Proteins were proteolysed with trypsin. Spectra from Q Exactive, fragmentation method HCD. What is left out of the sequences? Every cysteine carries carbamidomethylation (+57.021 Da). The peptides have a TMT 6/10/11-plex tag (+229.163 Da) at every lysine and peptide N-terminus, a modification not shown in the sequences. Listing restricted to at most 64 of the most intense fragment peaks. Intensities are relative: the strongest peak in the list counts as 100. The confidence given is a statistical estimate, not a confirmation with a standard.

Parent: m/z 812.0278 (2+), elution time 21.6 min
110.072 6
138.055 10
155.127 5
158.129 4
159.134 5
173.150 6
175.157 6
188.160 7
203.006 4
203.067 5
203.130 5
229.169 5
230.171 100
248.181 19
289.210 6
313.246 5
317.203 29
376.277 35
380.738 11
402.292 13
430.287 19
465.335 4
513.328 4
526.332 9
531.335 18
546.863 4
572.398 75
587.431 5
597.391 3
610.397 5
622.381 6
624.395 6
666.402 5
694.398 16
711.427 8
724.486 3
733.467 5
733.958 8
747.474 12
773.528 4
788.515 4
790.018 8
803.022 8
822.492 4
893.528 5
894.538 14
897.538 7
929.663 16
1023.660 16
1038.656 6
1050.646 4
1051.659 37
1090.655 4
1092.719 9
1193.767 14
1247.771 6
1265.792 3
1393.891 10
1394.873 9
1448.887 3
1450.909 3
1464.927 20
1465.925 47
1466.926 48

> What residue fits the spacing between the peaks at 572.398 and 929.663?
The step is 357.265; lysine (K) with a TMT 6/10/11-plex tag has residue mass 357.258 and matches it.

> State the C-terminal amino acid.
Lysine (K)

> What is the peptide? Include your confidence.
{"SITYKPVK": 0.98}

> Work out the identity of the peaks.
cleaved tag: 230.17
a1: 289.21
b1: 317.20
y1: 376.28
a2: 402.29
b2: 430.29
y4++: 465.34
b3-H2O: 513.33
b5++: 526.33
b3: 531.34
y5++: 546.86
y3: 572.40
y6++: 597.39
internal TYK: 622.38
b7++: 624.40
a4: 666.40
b4: 694.40
p-H2O++: 803.02
y4: 929.66
a5: 1023.66
b5: 1051.66
y5: 1092.72
y6: 1193.77
b7: 1247.77

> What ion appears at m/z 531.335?
The ion at m/z 531.335 is b3, corresponding to the first 3 residues (SIT), charge 1+.

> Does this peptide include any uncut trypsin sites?
Count: 0.

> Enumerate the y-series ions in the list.
y1, y3, y4, y5 and y6.